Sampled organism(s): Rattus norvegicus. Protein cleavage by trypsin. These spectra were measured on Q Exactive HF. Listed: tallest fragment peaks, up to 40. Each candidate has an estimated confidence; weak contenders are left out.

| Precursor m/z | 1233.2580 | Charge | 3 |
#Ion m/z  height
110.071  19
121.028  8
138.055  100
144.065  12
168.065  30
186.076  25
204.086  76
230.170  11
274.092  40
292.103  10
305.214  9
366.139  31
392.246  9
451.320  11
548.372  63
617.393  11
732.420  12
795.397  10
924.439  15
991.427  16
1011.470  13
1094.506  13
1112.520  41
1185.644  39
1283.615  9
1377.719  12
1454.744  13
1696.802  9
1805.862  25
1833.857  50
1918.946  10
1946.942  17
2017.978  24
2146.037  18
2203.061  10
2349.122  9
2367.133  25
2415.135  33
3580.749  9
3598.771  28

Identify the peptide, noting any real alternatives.
#1 [TMTpro]-SASMNESTPTGITDHIAQGPDPNLEDS[Phospho]PK[TMTpro], 99%

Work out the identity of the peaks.
* 110.071 = immonium H
* 305.214 = cleaved tag
* 392.246 = b1+
* 451.320 = y1+
* 548.372 = y2+
* 617.393 = y3-H3PO4+
* 732.420 = y4-H3PO4+
* 795.397 = b5+
* 924.439 = b6+
* 1011.470 = b7+
* 1094.506 = b8-H2O+
* 1112.520 = b8+
* 1185.644 = y8-H3PO4+
* 1283.615 = y8+
* 1454.744 = y11-H3PO4+
* 1696.802 = b14+
* 1805.862 = a15+
* 1833.857 = b15+
* 1918.946 = a16+
* 1946.942 = b16+
* 2017.978 = b17+
* 2146.037 = b18+
* 2203.061 = b19+
* 2415.135 = b21+

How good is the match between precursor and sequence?
theoretical_mz=1233.2565; error=+1.2 ppm.